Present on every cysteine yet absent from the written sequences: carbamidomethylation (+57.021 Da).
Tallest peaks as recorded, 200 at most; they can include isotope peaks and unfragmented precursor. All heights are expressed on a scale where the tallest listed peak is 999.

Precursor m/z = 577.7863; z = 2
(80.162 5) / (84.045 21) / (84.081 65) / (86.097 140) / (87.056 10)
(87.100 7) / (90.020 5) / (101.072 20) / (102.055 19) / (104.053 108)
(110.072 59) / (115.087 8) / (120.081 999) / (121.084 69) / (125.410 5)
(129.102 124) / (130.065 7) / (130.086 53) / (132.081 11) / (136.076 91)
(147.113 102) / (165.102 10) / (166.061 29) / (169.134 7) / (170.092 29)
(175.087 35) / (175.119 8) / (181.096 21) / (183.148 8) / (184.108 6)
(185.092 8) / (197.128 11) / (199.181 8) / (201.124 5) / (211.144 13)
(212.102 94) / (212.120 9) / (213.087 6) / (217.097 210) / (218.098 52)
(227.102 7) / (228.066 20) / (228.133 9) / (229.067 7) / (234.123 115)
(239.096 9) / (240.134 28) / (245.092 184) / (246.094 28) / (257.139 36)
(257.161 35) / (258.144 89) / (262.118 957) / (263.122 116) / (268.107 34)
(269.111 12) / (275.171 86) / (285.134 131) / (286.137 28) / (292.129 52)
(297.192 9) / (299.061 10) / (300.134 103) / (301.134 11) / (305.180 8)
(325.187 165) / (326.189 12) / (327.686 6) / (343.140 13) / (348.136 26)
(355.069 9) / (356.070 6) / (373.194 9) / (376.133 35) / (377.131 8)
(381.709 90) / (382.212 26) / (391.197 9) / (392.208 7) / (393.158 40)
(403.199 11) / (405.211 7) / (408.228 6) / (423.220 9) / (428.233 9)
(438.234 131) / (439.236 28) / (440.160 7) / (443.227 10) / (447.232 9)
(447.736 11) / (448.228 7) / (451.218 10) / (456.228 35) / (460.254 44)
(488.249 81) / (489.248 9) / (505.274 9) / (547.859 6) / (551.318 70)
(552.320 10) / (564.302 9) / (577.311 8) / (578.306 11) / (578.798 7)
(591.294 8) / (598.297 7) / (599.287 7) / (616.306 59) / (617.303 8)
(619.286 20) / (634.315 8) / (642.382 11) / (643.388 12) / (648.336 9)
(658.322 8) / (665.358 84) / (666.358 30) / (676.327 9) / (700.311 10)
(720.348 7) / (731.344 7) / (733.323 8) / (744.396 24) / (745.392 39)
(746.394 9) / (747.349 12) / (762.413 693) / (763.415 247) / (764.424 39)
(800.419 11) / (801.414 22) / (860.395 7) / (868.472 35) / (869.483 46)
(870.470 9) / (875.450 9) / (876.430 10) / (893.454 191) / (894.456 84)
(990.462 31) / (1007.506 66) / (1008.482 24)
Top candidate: FNMPNLYQK - high, 99%
Calculated monoisotopic mass: 1153.5590 Da
Error: -0.8 ppm
Intensity explained: 78%
Backbone bonds with an ion: 7 of 8
Source protein: Stress-induced-phosphoprotein 1 (STIP1, P31948)
Organism: Homo sapiens
Measured neutral mass: 1153.558 Da
Marked peaks: 84.045 (Imm-Q-NH3), 84.081 (Imm-K-NH3), 86.097 (Imm-L/I), 87.056 (Imm-N), 87.100 (Imm-L/I isotope), 101.072 (Imm-Q), 104.053 (Imm-M), 120.081 (Imm-F), 121.084 (Imm-F isotope), 129.102 (y1-H2O), 130.086 (y1-NH3), 136.076 (Imm-Y), 147.113 (y1), 184.108 (int. PN-CO), 212.102 (int. PN), 228.133 (int. NL), 234.123 (a2), 245.092 (b2-NH3), 246.094 (b2-NH3 isotope), 257.161 (y2-H2O), 258.144 (y2-NH3), 262.118 (b2), 263.122 (b2 isotope), 275.171 (y2), 292.129 (int. YQ), 325.187 (int. PNL), 326.189 (int. PNL isotope), 343.140 (int. NMP), 373.194 (y6-NH3++), 376.133 (b3-NH3), 381.709 (y6++), 382.212 (y6++ isotope), 391.197 (int. NLY), 393.158 (b3), 405.211 (int. LYQ), 438.234 (y3), 439.236 (y3 isotope), 447.232 (y7++), 456.228 (int. MPNL), 488.249 (int. PNLY), 489.248 (int. PNLY isotope), 551.318 (y4), 552.320 (y4 isotope), 616.306 (int. PNLYQ), 648.336 (y5-NH3), 665.358 (y5), 666.358 (y5 isotope), 700.311 (b6-NH3), 745.392 (y6-NH3), 746.394 (y6-NH3 isotope), 762.413 (y6), 763.415 (y6 isotope), 764.424 (y6 2nd isotope), 876.430 (y7-NH3), 893.454 (y7), 894.456 (y7 isotope)

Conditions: The analysed material came from Homo sapiens. Conditions of this sample: run type: fraction series; strain: Hep3B; material: cells; health: hepatocellular carcinoma; method: Q Exactive, data-dependent LC-MS/MS; fraction: fraction 12. Fragmentation mode: HCD.